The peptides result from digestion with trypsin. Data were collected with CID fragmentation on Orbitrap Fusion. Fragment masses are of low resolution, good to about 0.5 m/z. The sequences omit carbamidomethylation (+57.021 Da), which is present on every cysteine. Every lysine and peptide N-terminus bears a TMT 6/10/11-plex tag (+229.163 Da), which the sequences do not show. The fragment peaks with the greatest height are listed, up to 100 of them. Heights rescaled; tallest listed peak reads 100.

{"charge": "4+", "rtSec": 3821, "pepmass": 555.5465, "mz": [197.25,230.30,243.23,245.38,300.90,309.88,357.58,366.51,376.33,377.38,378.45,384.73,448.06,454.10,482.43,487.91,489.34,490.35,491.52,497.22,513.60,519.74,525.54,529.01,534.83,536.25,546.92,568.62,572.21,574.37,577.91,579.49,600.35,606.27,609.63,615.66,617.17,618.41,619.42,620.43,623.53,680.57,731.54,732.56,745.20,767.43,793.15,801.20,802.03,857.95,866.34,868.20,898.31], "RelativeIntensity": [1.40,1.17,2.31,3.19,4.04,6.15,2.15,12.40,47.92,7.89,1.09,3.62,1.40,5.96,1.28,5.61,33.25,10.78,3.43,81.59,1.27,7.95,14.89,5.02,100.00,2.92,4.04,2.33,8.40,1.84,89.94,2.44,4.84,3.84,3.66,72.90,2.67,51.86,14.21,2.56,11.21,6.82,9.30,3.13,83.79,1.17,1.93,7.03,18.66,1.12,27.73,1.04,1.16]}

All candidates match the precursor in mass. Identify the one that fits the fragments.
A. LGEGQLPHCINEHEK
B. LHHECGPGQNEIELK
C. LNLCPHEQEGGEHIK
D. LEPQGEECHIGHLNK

LHHECGPGQNEIELK, candidate B.

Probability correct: 99%
Assignments: 245.38 [y2++], 366.51 [y4++], 376.33 [y1], 377.38 [y1 isotope], 487.91 [y6++], 489.34 [y2], 490.35 [y2 isotope], 497.22 [b11+++], 534.83 [b12+++], 577.91 [b13+++], 615.66 [b14+++], 618.41 [y3], 619.42 [y3 isotope], 623.53 [b9++], 680.57 [b10++], 731.54 [y4], 732.56 [y4 isotope], 745.20 [b11++], 866.34 [b13++]